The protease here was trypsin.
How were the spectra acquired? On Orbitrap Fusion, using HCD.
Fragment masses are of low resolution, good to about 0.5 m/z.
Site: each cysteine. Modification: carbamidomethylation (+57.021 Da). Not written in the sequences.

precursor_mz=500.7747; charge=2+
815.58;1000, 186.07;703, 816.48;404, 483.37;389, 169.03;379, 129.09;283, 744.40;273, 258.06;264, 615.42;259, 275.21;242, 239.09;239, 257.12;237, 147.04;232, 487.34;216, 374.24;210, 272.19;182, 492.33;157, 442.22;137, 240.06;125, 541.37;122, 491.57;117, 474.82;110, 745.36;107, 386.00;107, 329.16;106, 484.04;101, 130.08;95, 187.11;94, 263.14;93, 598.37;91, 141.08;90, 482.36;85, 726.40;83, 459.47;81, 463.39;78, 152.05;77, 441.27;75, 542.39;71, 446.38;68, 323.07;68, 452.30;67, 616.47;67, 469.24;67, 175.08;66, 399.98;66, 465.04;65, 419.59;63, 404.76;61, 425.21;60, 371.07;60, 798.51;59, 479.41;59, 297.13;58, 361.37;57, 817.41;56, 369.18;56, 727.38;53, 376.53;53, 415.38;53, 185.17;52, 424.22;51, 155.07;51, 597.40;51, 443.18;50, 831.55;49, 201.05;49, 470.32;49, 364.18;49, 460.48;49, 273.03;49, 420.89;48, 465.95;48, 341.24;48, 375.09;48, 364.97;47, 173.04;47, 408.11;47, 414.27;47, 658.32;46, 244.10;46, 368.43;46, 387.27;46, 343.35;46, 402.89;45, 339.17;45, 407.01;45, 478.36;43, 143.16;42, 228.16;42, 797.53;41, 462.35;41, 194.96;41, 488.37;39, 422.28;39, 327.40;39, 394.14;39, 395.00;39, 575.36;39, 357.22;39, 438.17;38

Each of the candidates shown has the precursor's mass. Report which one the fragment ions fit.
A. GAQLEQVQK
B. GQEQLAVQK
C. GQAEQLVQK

Candidate C, GQAEQLVQK. Number of matched b and y ions: 7 for A, 9 for B and 13 for C.

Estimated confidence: 99%
Ions assigned:
  129.09 y1-H2O
  147.04 y1
  169.03 b2-NH3
  186.07 b2
  239.09 b3-H2O
  257.12 b3
  275.21 y2
  357.22 y3-NH3
  369.18 b4-NH3
  374.24 y3
  375.09 y3 iso1
  487.34 y4
  488.37 y4 iso1
  598.37 y5-NH3
  615.42 y5
  616.47 y5 iso1
  726.40 b7
  744.40 y6
  745.36 y6 iso1
  815.58 y7
  816.48 y7 iso1